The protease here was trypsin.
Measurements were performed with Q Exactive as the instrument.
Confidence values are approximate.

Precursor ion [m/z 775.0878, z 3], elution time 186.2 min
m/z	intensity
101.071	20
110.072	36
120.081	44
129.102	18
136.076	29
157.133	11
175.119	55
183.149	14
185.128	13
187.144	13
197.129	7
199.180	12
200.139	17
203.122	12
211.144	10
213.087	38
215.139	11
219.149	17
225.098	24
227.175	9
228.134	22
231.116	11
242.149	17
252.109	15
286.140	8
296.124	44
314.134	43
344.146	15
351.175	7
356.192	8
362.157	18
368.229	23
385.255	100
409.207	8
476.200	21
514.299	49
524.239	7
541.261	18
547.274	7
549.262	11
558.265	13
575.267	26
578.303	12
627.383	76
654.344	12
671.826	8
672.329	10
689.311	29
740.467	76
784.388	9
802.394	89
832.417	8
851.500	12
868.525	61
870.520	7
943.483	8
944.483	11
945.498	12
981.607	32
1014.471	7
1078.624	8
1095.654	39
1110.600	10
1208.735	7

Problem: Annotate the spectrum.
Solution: 101.071 is imm Q, 110.072 is imm H, 175.119 is y1, 183.149 is int(LP-CO), 187.144 is int(TL-CO), 197.129 is int(TL-H2O), 199.180 is int(LL-CO), 200.139 is int(LN-CO), 211.144 is int(LP), 213.087 is int(PD), 215.139 is int(TL), 225.098 is b2, 227.175 is int(LL), 228.134 is int(LN), 242.149 is int(LQ), 252.109 is int(HN), 296.124 is int(PDT-H2O), 314.134 is int(PDT), 344.146 is b3-H2O, 351.175 is int(HNV), 356.192 is int(NLQ), 362.157 is b3, 368.229 is y3-NH3, 385.255 is y3, 476.200 is b4, 514.299 is y4, 541.261 is int(PDTLN), 547.274 is a5, 549.262 is b11-H2O++, 558.265 is b11++, 575.267 is b5, 627.383 is y5, 654.344 is int(PDTLNL), 671.826 is b13++, 672.329 is b13++ M+1, 689.311 is b7, 740.467 is y6, 784.388 is b8-H2O, 802.394 is b8, 851.500 is y7-NH3, 868.525 is y7, 981.607 is y8, 1014.471 is b10, 1078.624 is y9-NH3, 1095.654 is y9, 1208.735 is y10

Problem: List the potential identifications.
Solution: SHHNVGGLPDTLNLQLLEPLR (99%)